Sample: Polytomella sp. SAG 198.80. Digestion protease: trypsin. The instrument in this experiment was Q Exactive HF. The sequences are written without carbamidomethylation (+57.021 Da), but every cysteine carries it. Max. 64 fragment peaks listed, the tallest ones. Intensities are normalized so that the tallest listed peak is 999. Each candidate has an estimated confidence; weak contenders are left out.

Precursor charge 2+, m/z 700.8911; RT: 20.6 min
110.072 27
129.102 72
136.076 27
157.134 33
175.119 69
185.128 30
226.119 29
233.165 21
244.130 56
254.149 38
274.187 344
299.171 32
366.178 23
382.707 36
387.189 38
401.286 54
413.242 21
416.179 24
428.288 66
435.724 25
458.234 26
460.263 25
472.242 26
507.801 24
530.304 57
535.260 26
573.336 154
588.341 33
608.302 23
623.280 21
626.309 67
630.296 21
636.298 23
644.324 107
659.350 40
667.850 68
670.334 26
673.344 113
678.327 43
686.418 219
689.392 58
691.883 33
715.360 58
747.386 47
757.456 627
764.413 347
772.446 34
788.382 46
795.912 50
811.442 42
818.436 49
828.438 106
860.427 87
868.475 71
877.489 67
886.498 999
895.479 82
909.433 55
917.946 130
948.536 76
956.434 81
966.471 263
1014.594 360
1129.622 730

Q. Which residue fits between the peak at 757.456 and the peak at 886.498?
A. A difference of 129.042 is observed; it matches glutamate (E), residue mass 129.043.

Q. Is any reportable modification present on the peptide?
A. None to report.

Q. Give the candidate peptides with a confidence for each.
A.
#1 ATVDKEAILADVR - 99%

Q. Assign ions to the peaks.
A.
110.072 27 none
129.102 72 none
136.076 27 none
157.134 33 AI-CO internal
175.119 69 y_1
185.128 30 AI internal
226.119 29 none
233.165 21 none
244.130 56 DK internal
254.149 38 b_3-H2O
274.187 344 y_2
299.171 32 none
366.178 23 none
382.707 36 none
387.189 38 b_4
401.286 54 none
413.242 21 ILAD internal
416.179 24 none
428.288 66 none
435.724 25 none
458.234 26 none
460.263 25 none
472.242 26 VDKE internal
507.801 24 y_9 2+
530.304 57 none
535.260 26 none
573.336 154 y_5
588.341 33 none
608.302 23 none
623.280 21 none
626.309 67 b_6-H2O
630.296 21 none
636.298 23 none
644.324 107 b_6
659.350 40 none
667.850 68 none
670.334 26 none
673.344 113 none
678.327 43 none
686.418 219 y_6
689.392 58 none
691.883 33 precursor-H2O 2+
715.360 58 b_7
747.386 47 none
757.456 627 y_7
764.413 347 none
772.446 34 none
788.382 46 none
795.912 50 none
811.442 42 none
818.436 49 none
828.438 106 b_8
860.427 87 none
868.475 71 none
877.489 67 none
886.498 999 y_8
895.479 82 none
909.433 55 none
917.946 130 none
948.536 76 none
956.434 81 none
966.471 263 none
1014.594 360 y_9
1129.622 730 y_10

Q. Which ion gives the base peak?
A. That peak, m/z 886.498, is y_8: the last 8 residues (EAILADVR), charge 1+.